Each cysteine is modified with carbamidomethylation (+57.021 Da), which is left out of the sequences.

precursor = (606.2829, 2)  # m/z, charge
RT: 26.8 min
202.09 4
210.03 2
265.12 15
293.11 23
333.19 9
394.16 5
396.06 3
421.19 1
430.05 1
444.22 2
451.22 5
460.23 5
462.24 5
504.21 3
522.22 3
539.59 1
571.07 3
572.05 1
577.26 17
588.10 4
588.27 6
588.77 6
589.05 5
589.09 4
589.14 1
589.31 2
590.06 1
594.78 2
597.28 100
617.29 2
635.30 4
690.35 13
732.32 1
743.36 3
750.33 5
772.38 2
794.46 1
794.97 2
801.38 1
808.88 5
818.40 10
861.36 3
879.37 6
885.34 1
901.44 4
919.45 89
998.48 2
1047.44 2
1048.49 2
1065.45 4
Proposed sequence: YETQLDEWK
Assignment confidence: 99%
Molecular formula: C55H78N12O19
Monoisotopic mass: 1210.5506 Da
Precursor mass error: +0.5 ppm
Explained intensity: 84%
Cleavages seen: 8 of 8
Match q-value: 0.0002
From protein: CTP synthase (pyrG, P65923)
Residues whose order the peaks leave open: none
Fragment matches:
* 333.19 = y2
* 462.24 = y3
* 577.26 = y4
* 690.35 = y5
* 818.40 = y6
* 919.45 = y7
* 460.23 = y7++
* 1048.49 = y8
* 293.11 = b2
* 394.16 = b3
* 522.22 = b4
* 635.30 = b5
* 750.33 = b6
* 879.37 = b7
* 1065.45 = b8
* 444.22 = y3-H2O
* 801.38 = y6-NH3
* 901.44 = y7-H2O
* 451.22 = y7-H2O++
* 504.21 = b4-H2O
* 617.29 = b5-H2O
* 732.32 = b6-H2O
* 861.36 = b7-H2O
* 1047.44 = b8-H2O
* 265.12 = a2
* 597.28 = precursor-H2O++

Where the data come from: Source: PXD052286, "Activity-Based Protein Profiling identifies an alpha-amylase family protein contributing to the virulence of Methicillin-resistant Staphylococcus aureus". The sample was obtained from Staphylococcus aureus. Live cells labelled with biotinylated probes (2 µM) or DMSO, lysed in RIPA, streptavidin enrichment, on-bead trypsin digestion, C18 cleanup; nanoLC C18 60 min gradient, Orbitrap Exploris 480 DDA Top20; Proteome Discoverer 2.5. Conditions of this sample: strain: USA300 JE2; material: cells; medium: tryptic soy agar with 100 mM MgCl2; time: 24 h growth; extract: streptavidin enrichment of probe-labelled proteins. Peptides were produced with trypsin as the protease. Fragmented using CID.